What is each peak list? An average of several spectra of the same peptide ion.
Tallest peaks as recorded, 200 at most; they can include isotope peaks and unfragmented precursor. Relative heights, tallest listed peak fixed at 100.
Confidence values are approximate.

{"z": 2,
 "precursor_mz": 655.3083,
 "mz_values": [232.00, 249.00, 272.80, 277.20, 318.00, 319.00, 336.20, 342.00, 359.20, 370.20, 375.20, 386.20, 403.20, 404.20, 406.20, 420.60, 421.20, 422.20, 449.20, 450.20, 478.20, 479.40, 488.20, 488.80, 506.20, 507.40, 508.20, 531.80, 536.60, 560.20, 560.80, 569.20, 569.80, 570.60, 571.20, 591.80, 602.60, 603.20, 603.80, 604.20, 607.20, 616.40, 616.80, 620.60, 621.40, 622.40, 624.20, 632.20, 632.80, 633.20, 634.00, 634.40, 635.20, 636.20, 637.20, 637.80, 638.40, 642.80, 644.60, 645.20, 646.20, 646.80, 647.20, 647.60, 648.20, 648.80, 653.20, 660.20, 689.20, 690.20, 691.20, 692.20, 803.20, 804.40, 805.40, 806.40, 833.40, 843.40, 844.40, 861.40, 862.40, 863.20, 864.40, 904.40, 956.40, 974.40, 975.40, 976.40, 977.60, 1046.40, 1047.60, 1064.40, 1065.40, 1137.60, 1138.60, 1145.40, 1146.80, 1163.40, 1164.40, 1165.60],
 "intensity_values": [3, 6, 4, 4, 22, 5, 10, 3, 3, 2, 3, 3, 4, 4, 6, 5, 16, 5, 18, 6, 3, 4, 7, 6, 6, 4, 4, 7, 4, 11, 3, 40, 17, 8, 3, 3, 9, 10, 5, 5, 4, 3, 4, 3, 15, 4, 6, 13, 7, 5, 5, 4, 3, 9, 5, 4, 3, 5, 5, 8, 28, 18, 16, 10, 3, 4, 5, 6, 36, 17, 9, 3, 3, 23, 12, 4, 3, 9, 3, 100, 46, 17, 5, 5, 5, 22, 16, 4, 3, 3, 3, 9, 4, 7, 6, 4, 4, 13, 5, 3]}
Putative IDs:
- ATYIGDGPEC(+57.02)VK	0.99
PTMs: carbamidomethylation on C10; Bond coverage: 9 of 11; Residues whose order the peaks leave open: A1-T2, P8-E9
What each peak is: 318.00 = b3-H2O; 336.20 = b3; 406.20 = y3; 421.20 = a4; 449.20 = b4; 450.20 = b4 isotope; 478.20 = a5; 488.20 = b5-H2O; 506.20 = b5; 569.20 = y10++; 603.20 = b6-H2O; 621.40 = b6; 622.40 = b6 isotope; 632.20 = y5; 646.20 = precursor-H2O++; 660.20 = b7-H2O; 689.20 = y6; 690.20 = y6 isotope; 804.40 = y7; 805.40 = y7 isotope; 843.40 = y8-H2O; 861.40 = y8; 862.40 = y8 isotope; 904.40 = b9; 956.40 = y9-H2O; 974.40 = y9; 975.40 = y9 isotope; 1046.40 = b10-H2O; 1047.60 = b10-H2O isotope; 1064.40 = b10; 1065.40 = b10 isotope; 1137.60 = y10; 1138.60 = y10 isotope; 1145.40 = b11-H2O; 1163.40 = b11; 1164.40 = b11 isotope

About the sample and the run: The biological source of the sample is Danio rerio. The peptide ions were fragmented by CID. Expect fragment mass errors of up to 0.5 m/z.